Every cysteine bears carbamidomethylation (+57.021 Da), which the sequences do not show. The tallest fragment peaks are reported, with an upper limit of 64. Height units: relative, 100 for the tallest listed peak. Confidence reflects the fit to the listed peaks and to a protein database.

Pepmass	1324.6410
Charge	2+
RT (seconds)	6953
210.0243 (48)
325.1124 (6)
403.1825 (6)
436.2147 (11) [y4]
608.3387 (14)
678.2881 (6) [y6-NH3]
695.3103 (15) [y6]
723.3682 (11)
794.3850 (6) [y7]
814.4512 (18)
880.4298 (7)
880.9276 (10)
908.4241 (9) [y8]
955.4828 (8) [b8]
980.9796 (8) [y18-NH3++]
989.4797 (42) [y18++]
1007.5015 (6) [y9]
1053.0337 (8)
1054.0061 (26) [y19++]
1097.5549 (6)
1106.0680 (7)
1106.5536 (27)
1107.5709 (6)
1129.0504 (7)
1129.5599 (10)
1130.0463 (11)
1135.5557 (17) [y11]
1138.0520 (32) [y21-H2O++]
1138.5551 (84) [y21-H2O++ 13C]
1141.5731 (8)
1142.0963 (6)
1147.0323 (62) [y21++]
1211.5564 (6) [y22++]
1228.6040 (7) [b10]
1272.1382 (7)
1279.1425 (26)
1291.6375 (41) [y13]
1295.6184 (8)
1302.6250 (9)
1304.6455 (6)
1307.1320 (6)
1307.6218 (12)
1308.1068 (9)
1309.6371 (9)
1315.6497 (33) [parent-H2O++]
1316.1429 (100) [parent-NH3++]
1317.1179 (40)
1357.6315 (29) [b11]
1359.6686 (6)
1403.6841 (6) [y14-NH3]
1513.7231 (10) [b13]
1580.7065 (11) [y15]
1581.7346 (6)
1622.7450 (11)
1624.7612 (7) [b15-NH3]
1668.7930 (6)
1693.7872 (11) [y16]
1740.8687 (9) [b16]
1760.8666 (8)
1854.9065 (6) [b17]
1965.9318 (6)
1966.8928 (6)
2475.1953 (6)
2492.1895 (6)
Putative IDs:
- LLEGEEQRLCEGVGAVNVCVSSSR	near certain
Chemical formula: C107H182N34O40S2
Calculated mass: 2647.2694 Da
Matched intensity: 60%
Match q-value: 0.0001
Observed mass: 2647.267 Da
Order not shown by the fragments: G4-E5, Q7-R8, G12-V13, G14-A15, C19-V20, S21-R24

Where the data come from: Organisms in this study: Homo sapiens and Mus musculus. For digestion, trypsin was used. The peptides were measured on Q Exactive.